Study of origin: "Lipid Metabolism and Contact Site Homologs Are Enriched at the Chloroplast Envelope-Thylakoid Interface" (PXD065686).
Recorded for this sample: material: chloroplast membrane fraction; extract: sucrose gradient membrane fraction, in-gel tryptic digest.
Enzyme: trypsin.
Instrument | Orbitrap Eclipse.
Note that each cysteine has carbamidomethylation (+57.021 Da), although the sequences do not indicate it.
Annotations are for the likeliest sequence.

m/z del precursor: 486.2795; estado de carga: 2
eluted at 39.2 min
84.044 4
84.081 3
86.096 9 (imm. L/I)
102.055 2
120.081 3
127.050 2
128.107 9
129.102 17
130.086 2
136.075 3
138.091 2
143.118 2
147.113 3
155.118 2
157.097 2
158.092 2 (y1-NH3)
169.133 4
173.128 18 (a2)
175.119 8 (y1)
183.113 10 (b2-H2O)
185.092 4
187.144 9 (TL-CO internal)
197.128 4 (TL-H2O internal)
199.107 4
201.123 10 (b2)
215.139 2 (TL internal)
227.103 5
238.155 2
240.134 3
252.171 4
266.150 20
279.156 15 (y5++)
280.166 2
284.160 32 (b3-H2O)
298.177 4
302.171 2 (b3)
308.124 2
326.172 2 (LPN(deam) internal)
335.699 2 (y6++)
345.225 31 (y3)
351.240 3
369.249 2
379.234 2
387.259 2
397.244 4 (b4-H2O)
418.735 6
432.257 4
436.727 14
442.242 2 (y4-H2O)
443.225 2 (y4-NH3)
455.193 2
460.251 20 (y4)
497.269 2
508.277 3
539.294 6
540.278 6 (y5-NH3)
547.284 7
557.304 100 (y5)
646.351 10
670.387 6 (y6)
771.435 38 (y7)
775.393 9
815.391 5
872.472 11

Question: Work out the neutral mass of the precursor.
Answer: It comes to 970.544 Da, via (m/z − 1.00728) × 2.

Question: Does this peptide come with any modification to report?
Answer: Yes, it carries deamidation on N6.

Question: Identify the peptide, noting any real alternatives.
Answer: VTTLPN(deam)GLR
Conf.: confident

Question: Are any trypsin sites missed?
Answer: No, none.

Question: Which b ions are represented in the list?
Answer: b2 and b3.

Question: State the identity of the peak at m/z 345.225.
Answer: What appears at m/z 345.225 is y3, namely the last 3 residues (GLR), charge 1+.

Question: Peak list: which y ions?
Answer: y1, y3, y4, y5, y6 and y7.